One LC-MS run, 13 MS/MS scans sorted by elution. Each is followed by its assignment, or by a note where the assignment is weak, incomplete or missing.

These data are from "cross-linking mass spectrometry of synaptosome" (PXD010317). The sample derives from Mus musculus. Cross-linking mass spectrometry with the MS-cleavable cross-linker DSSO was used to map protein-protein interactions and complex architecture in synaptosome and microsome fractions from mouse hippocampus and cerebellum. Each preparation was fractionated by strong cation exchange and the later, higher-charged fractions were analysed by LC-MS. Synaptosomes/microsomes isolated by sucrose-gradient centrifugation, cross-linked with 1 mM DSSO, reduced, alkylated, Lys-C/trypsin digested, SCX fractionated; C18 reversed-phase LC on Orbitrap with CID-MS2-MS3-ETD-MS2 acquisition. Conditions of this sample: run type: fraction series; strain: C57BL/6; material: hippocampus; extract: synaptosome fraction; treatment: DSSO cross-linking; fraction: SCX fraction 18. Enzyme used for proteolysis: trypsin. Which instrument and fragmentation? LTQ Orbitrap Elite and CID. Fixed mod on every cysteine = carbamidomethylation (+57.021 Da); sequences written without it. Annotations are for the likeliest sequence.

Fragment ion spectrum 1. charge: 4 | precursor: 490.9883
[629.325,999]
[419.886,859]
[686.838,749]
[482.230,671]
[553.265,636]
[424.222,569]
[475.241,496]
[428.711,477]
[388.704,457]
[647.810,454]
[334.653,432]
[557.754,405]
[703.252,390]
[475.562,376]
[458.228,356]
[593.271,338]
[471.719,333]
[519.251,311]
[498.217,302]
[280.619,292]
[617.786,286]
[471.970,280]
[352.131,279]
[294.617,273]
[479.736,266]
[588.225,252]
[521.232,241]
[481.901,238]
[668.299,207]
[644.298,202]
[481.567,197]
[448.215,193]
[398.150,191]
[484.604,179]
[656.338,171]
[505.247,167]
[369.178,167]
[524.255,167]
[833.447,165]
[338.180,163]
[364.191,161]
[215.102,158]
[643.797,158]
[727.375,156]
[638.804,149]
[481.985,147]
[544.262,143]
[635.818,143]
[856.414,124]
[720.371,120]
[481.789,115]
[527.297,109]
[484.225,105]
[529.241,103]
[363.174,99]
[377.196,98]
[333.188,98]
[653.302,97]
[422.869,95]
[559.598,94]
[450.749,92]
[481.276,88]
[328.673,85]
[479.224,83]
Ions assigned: y3 = 333.188, y4 = 448.215, y5 = 519.251, y6^2 = 338.180, y7^2 = 388.704, y8^2 = 424.222, y10^2 = 553.265, y10^3 = 369.178, y11^2 = 617.786, y12^2 = 653.302, y15^3 = 559.598, b4 = 527.297, b5 = 656.338, b5^2 = 328.673, b6 = 727.375, b6^2 = 364.191, b7 = 856.414, b7^2 = 428.711, b9^2 = 557.754, b10^2 = 593.271, b11^2 = 643.797, b12^3 = 481.567, b13^3 = 505.247, y9-H2O^2 = 479.736, y10-H2O^2 = 544.262, y12-H2O^2 = 644.298, b8-H2O^2 = 484.225, b12^3 M+1 = 481.901
Peptide call: RQLEEAEEEATRAN[+0.9840]ASR
Confidence: 98%
Not ruled out: none close
Modified residues: deamidation on N14; Molecular formula: C77H129N27O33; From protein: Myosin-10 (Myh10, Q61879)

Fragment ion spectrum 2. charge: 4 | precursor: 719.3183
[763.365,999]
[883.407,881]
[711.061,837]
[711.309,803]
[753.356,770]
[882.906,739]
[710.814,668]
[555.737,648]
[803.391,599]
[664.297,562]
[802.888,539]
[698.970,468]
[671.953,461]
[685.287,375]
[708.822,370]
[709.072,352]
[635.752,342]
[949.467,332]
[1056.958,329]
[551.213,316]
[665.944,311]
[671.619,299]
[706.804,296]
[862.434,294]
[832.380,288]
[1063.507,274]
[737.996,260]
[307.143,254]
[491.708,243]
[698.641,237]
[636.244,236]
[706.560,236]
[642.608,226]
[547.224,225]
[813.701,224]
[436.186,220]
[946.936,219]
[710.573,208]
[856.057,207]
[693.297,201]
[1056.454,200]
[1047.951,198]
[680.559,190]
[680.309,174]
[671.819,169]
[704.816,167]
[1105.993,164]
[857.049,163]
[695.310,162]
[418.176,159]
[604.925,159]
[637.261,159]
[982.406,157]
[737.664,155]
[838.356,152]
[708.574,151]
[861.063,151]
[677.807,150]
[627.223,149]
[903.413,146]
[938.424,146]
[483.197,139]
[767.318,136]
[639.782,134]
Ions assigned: y2 = 307.143, y3 = 436.186, y4 = 551.213, y5 = 664.297, y6 = 763.365, y7 = 862.434, y8 = 949.467, y9 = 1063.507, y12^2 = 671.819, y13^2 = 753.356, y14^2 = 802.888, y15^2 = 882.906, y16^2 = 946.936, b8 = 982.406, b8^2 = 491.708, b9^2 = 555.737, b10^2 = 635.752, b11^2 = 685.287, b16^3 = 642.608, b17^3 = 671.619, b18^2 = 1056.454, b19^2 = 1105.993, b19^3 = 737.664, b21^3 = 813.701, y3-H2O = 418.176, y16-NH3^2 = 938.424, b8-NH3^2 = 483.197, b9-NH3^2 = 547.224, b18-NH3^2 = 1047.951, b17^3 M+1 = 671.953, b19^3 M+1 = 737.996, y14^2 M+1 = 803.391, y15^2 M+1 = 883.407, b18^2 M+1 = 1056.958
Peptide call: [+43.0058]-NHRESNSNQCVYAAHNSVVIDECK
Confidence: 35%
Not ruled out: none close

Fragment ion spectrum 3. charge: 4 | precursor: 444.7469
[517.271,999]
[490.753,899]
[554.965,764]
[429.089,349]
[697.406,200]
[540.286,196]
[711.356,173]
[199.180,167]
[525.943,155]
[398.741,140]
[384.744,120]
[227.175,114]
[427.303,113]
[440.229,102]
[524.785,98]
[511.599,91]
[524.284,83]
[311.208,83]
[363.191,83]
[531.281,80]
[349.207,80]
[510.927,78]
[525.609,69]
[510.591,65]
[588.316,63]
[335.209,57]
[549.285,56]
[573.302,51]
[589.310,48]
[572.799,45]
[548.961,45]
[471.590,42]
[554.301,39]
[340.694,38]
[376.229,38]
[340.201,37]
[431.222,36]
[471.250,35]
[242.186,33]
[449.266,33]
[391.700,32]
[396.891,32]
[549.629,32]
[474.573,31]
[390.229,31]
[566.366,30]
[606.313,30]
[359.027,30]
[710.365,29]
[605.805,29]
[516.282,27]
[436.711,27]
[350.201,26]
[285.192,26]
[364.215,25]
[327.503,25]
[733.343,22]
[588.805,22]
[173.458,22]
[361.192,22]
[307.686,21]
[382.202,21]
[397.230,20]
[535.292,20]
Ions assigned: y5 = 588.316, y6^2 = 363.191, y7^2 = 391.700, y8^2 = 440.229, y9^2 = 490.753, y9^3 = 327.503, y10^2 = 540.286, y11^2 = 605.805, y13^2 = 711.356, y13^3 = 474.573, y15^3 = 554.965, b2 = 227.175, b5 = 566.366, b6 = 697.406, b6^2 = 349.207, b7^2 = 398.741, b8^2 = 449.266, b11^3 = 396.891, b13^2 = 710.365, y2-H2O = 242.186, y10-H2O^2 = 531.281, b6-H2O^2 = 340.201, b6-NH3^2 = 340.694, b7-NH3^2 = 390.229, a2 = 199.180
Peptide call: LLKPNMVTPGHACPIK
Confidence: 99%
Not ruled out: none close
Modified residues: only the fixed ones; Molecular formula: C79H134N22O20S2; From protein: Fructose-bisphosphate aldolase C (Aldoc, P05063)

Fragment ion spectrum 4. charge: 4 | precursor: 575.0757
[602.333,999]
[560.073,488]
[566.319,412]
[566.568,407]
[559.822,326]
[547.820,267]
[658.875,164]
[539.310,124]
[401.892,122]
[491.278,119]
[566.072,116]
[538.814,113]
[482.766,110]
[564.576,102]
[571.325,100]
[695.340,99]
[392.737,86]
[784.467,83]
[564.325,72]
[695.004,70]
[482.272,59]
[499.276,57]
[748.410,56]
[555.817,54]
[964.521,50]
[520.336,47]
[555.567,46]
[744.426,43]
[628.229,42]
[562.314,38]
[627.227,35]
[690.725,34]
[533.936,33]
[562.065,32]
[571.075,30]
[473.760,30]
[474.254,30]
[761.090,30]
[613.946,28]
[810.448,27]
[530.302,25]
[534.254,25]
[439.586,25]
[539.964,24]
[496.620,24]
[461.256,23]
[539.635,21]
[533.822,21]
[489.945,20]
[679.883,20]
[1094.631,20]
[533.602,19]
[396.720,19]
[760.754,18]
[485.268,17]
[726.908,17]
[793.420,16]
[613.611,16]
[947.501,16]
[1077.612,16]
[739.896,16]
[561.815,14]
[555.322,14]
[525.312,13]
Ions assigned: y7 = 784.467, y7^2 = 392.737, y11^2 = 602.333, y11^3 = 401.892, y12^2 = 658.875, y12^3 = 439.586, y13^2 = 744.426, y13^3 = 496.620, y14^3 = 539.635, y18^3 = 690.725, b7 = 810.448, b8^2 = 491.278, b9 = 1094.631, b9^2 = 547.820, b7-NH3 = 793.420, b7-H2O^2 = 396.720, b8-NH3 = 964.521, b8-H2O^2 = 482.272, b8-NH3^2 = 482.766, b9-NH3 = 1077.612, b9-H2O^2 = 538.814, b9-NH3^2 = 539.310, b12-H2O^2 = 679.883, b13-H2O^2 = 748.410
Peptide call: QVRPVTEK[+43.0058]LPANHPLLTGQR
Confidence: 40%
Not ruled out: none close

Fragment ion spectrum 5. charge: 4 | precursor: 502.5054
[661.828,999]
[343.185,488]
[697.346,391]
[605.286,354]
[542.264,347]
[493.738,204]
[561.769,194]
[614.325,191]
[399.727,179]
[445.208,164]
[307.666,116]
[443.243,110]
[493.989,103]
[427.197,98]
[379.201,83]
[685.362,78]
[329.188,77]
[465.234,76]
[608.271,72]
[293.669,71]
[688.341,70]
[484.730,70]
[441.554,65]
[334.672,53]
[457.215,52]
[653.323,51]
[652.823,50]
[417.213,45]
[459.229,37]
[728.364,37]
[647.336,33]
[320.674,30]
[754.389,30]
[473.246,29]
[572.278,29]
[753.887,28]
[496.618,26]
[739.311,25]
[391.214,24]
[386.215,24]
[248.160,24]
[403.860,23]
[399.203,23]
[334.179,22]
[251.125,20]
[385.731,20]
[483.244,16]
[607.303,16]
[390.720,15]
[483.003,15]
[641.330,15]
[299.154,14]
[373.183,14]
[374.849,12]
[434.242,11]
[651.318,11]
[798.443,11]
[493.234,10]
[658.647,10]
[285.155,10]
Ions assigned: y6^2 = 399.203, y9^2 = 561.769, y9^3 = 374.849, y10^2 = 605.286, y10^3 = 403.860, y11^2 = 661.828, y11^3 = 441.554, y12^2 = 697.346, y12^3 = 465.234, y13^2 = 753.887, b3 = 373.183, b4^2 = 251.125, b5 = 614.325, b5^2 = 307.666, b6 = 685.362, b6^2 = 343.185, b7 = 798.443, b7^2 = 399.727, b8^2 = 443.243, y11-H2O^2 = 652.823, y12-H2O^2 = 688.341, b5-NH3^2 = 299.154, b6-H2O^2 = 334.179, b6-NH3^2 = 334.672, b7-H2O^2 = 390.720, b7-NH3^2 = 391.214, b8-H2O^2 = 434.242, internal-RTQ = 386.215, y11-H2O^2 M+1 = 653.323, y13^2 M+1 = 754.389
Peptide call: DRTQIALSPNNHEVHIY
Confidence: 90%
Not ruled out: none close
Modified residues: none; Molecular formula: C87H135N27O28

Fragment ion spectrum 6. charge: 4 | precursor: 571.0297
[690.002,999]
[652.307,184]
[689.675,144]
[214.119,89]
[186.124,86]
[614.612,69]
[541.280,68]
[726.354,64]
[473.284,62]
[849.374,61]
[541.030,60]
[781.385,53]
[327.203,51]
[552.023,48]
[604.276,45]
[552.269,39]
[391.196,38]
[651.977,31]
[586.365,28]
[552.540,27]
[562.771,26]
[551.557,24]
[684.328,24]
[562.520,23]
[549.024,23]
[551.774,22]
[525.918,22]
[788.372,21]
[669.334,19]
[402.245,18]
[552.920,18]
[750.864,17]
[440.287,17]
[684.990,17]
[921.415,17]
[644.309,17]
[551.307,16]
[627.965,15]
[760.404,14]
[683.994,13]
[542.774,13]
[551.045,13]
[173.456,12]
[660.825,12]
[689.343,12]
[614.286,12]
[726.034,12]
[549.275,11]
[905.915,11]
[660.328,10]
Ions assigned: y6 = 684.328, y7 = 781.385, y7^2 = 391.196, y16^2 = 921.415, y16^3 = 614.612, y17^3 = 652.307, y18^3 = 690.002, b2 = 214.119, b3 = 327.203, b4 = 440.287, b12^2 = 669.334, b13^2 = 750.864, b12-H2O^2 = 660.328, b12-NH3^2 = 660.825, a2 = 186.124
Peptide call: NVIIWGNHSSTQYPDVN[+0.9840]HAK
Confidence: 75%
Not ruled out: none close

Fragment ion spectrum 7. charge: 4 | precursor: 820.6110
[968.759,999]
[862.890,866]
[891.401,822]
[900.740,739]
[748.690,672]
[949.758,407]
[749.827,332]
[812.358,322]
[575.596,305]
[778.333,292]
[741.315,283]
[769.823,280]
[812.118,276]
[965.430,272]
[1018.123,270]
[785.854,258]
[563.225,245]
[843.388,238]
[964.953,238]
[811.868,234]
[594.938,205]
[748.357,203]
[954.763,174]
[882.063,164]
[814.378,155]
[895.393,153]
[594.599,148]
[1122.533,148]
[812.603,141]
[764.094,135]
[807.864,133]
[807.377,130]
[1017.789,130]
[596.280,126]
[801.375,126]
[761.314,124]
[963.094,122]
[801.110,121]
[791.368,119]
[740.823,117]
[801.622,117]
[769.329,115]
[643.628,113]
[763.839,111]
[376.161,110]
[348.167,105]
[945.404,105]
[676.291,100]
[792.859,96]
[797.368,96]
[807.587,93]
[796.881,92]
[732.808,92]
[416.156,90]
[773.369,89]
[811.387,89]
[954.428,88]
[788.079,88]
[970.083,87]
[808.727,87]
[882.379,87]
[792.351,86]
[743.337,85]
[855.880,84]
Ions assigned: y6 = 596.280, y16^2 = 785.854, y18^2 = 862.890, y18^3 = 575.596, y19^2 = 891.401, y19^3 = 594.599, y20^3 = 643.628, y27^3 = 843.388, y29^3 = 900.740, y30^3 = 949.758, y32^3 = 1017.789, b4 = 376.161, b15^2 = 676.291, b16^2 = 749.827, b17^2 = 778.333, b29^3 = 895.393, b31^3 = 968.759, b5-NH3 = 416.156, b6-NH3 = 563.225, b16-H2O^2 = 740.823, b16-NH3^2 = 741.315, b17-H2O^2 = 769.329, b17-NH3^2 = 769.823, a4 = 348.167, y19^3 M+1 = 594.938, y32^3 M+1 = 1018.123
Peptide call: GGNFGFGDSR[+14.0157]GGGGNFGPGPGSNFRGGSDGYGSGR
Confidence: 30%
Not ruled out: none close

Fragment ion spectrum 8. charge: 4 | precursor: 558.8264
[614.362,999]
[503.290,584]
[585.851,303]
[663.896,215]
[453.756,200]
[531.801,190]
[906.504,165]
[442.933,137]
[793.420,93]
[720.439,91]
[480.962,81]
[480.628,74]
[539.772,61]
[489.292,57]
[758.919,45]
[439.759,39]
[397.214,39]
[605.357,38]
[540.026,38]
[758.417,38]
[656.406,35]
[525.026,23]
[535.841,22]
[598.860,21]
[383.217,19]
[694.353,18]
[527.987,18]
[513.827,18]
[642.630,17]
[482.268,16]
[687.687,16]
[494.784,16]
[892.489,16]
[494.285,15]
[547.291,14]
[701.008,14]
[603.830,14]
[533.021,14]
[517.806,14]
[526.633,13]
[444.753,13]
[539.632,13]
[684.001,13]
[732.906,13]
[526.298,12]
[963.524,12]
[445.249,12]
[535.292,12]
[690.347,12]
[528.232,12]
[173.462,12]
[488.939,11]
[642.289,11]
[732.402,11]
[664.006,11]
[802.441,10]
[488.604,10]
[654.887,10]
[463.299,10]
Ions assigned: y5 = 656.406, y7^2 = 463.299, y8^2 = 513.827, y10^2 = 585.851, y11^2 = 614.362, y12^2 = 663.896, y12^3 = 442.933, y13^2 = 720.439, y13^3 = 480.628, b6 = 694.353, b7 = 793.420, b7^2 = 397.214, b8 = 906.504, b8^2 = 453.756, b9^2 = 503.290, b10^2 = 531.801, b12^2 = 603.830, b14^2 = 732.402, b14^3 = 488.604, b15^3 = 526.298, y11-H2O^2 = 605.357, y12-H2O^2 = 654.887, b8-H2O^2 = 444.753, b9-H2O^2 = 494.285, y13^3 M+1 = 480.962, b14^3 M+1 = 488.939, b9-H2O^2 M+1 = 494.784, b15^3 M+1 = 526.633, b14^2 M+1 = 732.906
Peptide call: SQIHDIVLVGGSTRIPK[+43.0058]IQK
Confidence: 20%
Not ruled out: SQIHDIVLVGGSTRIPKIQK[+43.0058] (20%)

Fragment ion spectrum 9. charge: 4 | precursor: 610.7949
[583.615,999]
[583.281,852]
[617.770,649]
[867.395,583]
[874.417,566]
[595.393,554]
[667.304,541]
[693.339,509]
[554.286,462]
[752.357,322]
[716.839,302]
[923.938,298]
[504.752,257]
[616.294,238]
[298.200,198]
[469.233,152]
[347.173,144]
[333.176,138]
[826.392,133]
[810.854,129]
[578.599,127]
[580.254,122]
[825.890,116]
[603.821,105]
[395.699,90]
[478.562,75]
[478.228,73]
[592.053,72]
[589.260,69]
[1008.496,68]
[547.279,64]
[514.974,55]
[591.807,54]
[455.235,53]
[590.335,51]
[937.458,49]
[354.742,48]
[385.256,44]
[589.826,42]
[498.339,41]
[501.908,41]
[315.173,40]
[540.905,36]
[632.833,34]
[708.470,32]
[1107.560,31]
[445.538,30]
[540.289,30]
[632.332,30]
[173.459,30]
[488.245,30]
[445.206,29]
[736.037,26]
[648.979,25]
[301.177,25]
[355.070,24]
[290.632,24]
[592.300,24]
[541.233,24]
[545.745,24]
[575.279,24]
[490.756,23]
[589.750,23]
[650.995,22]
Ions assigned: y9^2 = 545.745, y10^2 = 589.260, y11^2 = 617.770, y12^2 = 667.304, y12^3 = 445.206, y13^2 = 716.839, y13^3 = 478.228, y14^2 = 752.357, y14^3 = 501.908, y15^2 = 825.890, y16^2 = 874.417, y16^3 = 583.281, b4 = 580.254, b4^2 = 290.632, b5 = 693.339, b5^2 = 347.173, b6^2 = 395.699, b7 = 937.458, b7^2 = 469.233, b8 = 1008.496, b8^2 = 504.752, b9 = 1107.560, b9^2 = 554.286, b10^2 = 603.821, b11^2 = 632.332, y12^3 M+1 = 445.538, y13^3 M+1 = 478.562, y16^3 M+1 = 583.615, b11^2 M+1 = 632.833, y15^2 M+1 = 826.392
Peptide call: FREM[+15.9949]IPFAVVGSDHEYQVN[+0.9840]GK
Confidence: 70%
Not ruled out: none close

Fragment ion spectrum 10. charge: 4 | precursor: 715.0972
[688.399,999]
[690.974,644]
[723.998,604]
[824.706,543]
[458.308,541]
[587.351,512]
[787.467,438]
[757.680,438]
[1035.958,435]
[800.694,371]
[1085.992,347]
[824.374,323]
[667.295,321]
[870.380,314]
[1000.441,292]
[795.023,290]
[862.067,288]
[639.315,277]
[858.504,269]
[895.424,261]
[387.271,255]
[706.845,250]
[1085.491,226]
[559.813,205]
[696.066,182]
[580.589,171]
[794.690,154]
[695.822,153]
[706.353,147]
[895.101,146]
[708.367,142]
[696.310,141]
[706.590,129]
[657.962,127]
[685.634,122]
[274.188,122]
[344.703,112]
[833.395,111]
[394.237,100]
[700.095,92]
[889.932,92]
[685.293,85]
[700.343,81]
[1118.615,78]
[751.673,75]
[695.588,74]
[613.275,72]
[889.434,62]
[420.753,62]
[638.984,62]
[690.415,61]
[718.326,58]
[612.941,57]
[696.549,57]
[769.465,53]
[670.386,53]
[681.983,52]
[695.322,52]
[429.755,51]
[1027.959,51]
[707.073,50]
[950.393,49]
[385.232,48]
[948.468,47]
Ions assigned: nothing assigned
Peptide call: unknown

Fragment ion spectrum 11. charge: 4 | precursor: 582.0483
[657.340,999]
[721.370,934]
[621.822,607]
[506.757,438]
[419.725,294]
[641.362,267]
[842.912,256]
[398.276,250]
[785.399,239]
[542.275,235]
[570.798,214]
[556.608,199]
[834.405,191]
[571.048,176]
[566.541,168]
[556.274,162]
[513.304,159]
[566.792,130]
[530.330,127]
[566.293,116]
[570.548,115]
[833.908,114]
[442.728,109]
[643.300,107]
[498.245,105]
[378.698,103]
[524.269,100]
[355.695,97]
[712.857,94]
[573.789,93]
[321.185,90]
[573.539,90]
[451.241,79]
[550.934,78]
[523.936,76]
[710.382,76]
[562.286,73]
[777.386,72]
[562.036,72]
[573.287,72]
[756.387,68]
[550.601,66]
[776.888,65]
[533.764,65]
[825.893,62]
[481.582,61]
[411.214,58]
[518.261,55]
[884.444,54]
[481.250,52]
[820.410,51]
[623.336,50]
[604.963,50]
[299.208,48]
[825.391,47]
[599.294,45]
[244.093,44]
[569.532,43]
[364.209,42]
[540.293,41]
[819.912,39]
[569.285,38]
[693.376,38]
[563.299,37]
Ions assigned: y9^2 = 540.293, y10^2 = 621.822, y11^2 = 657.340, y12^2 = 721.370, y12^3 = 481.250, y13^2 = 785.399, y13^3 = 523.936, y14^2 = 842.912, y15^3 = 604.963, y16^3 = 643.300, b3 = 299.208, b4 = 398.276, b5 = 513.304, b6 = 641.362, b6^2 = 321.185, b7 = 756.387, b7^2 = 378.698, b8 = 884.444, b8^2 = 442.728, b9^2 = 506.757, b10^2 = 542.275, y12-NH3^2 = 712.857, y13-NH3^2 = 776.888, y14-H2O^2 = 833.908, y14-NH3^2 = 834.405, b9-NH3^2 = 498.245, b10-NH3^2 = 533.764, internal-DQ = 244.093, y12^3 M+1 = 481.582, y13^3 M+1 = 524.269, y13-NH3^2 M+1 = 777.386
Peptide call: KGIVDQS[+27.9949]QQAYQEAFEISKK
Confidence: 40%
Not ruled out: none close

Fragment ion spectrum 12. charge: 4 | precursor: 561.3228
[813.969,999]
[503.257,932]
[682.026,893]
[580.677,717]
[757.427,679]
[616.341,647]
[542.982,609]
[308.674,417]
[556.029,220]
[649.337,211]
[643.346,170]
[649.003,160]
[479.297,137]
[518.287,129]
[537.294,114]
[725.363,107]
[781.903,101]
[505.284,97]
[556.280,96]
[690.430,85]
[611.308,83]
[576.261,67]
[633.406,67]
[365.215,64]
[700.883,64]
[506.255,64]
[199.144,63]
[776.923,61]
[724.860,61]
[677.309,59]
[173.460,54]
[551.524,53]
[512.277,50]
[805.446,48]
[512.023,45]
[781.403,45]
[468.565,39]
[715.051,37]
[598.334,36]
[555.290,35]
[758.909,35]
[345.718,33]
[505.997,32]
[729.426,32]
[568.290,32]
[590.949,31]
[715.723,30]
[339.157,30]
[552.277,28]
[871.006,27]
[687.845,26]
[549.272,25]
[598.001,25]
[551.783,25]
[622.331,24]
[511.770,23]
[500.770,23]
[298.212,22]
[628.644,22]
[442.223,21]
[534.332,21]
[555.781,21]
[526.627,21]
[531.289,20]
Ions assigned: y4 = 503.257, y5 = 616.341, y5^2 = 308.674, y6 = 729.426, y6^2 = 365.215, y11^2 = 643.346, y14^2 = 776.923, y14^3 = 518.287, y15^3 = 537.294, b6 = 633.406, b7 = 690.430, b7^2 = 345.718, b10^2 = 479.297, b14^2 = 700.883, b15^2 = 757.427, b15^3 = 505.284, b16^2 = 813.969, b16^3 = 542.982, b17^3 = 580.677, internal-VV = 199.144
Peptide call: LHALVVGPGLGRDDLLLNN[+0.9840]VR
Confidence: 45%
Not ruled out: LHALVVGPGLGRDDLLLN[+0.9840]NVR (40%)
From protein: ATP-dependent (S)-NAD(P)H-hydrate dehydratase (Naxd, Q9CZ42)

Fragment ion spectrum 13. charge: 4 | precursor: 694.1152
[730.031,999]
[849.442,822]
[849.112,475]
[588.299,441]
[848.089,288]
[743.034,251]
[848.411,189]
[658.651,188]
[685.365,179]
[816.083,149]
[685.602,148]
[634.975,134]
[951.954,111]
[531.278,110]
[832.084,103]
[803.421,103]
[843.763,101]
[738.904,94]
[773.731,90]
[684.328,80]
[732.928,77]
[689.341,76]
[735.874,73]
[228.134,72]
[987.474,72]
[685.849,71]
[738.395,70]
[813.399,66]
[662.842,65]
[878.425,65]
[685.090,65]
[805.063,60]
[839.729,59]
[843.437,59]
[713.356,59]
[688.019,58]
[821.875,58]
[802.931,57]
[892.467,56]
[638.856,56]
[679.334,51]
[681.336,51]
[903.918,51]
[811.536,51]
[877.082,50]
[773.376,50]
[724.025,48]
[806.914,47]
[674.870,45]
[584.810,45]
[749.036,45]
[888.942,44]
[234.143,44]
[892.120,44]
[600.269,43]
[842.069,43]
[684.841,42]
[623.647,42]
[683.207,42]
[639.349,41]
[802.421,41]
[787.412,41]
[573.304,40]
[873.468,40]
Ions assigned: y11^2 = 638.856, y13^2 = 738.395, y14^2 = 802.931, y15^3 = 573.304, y21^3 = 816.083, y22^3 = 849.112, b2 = 228.134, b10^2 = 584.810, b12^2 = 713.356, b14-H2O^2 = 813.399, b15-NH3^2 = 878.425, y22^3 M+1 = 849.442
Peptide call: VQVQSNRENLEQAFEVAERLGVTR as its M+1 isotope
Confidence: 55%
Not ruled out: none close